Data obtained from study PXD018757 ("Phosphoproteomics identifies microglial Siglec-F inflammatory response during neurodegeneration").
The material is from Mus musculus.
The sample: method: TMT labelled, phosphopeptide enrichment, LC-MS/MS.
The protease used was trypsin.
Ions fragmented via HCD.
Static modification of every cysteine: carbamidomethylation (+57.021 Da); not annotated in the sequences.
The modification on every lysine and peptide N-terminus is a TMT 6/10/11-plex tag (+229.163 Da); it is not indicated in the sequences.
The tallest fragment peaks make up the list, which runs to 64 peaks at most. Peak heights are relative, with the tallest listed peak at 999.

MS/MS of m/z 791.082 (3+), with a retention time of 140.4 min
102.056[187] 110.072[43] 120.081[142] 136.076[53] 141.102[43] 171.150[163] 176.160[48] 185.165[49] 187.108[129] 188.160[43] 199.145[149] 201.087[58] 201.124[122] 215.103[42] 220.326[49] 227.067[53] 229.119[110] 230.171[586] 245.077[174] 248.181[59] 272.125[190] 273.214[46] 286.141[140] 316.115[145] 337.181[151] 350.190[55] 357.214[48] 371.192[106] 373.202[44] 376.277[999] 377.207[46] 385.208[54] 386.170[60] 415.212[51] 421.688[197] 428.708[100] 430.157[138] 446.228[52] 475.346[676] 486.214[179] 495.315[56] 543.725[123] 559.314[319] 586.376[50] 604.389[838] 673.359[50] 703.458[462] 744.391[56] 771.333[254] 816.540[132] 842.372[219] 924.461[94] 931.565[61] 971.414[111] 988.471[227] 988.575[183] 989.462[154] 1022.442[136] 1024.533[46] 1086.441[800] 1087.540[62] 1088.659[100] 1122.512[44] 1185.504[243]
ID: M[+15.9949]S[+79.9663]INAEDVVVGDLVEVK
Confidence in the match: near certain, 99%
Chemical formula: C94[13C]8H174N21[15N]2O36PS; Monoisotopic mass: 2370.2159 Da; Protein: Sodium/potassium-transporting ATPase subunit alpha-1 (Atp1a1, Q8VDN2); Position in protein: 178-194; Order not fixed by the main ion series: S2-N4, V9-G11
Marked peaks:
m/z 376.277: y1
m/z 475.346: y2
m/z 604.389: y3
m/z 703.458: y4
m/z 816.540: y5
m/z 931.565: y6
m/z 377.207: b1
m/z 771.333: b4
m/z 842.372: b5
m/z 971.414: b6
m/z 1086.441: b7
m/z 1185.504: b8
m/z 586.376: y3-18
m/z 446.228: b2-98
m/z 559.314: b3-98
m/z 673.359: b4-98
m/z 744.391: b5-98
m/z 988.471: b7-98
m/z 1022.442: b7-64
m/z 1087.540: b8-98
m/z 171.150: VV-28 internal
m/z 187.108: DV-28 internal
m/z 199.145: VV internal
m/z 201.087: AE internal
m/z 201.124: DL-28 internal
m/z 215.103: DV internal
m/z 227.067: ED-18 internal
m/z 229.119: DL internal
m/z 245.077: ED internal
m/z 272.125: VGD internal
m/z 286.141: GDL internal
m/z 316.115: AED internal
m/z 371.192: VVGD internal
m/z 385.208: VGDL internal
m/z 430.157: NAED internal
m/z 102.056: immonium E
m/z 230.171: tag ion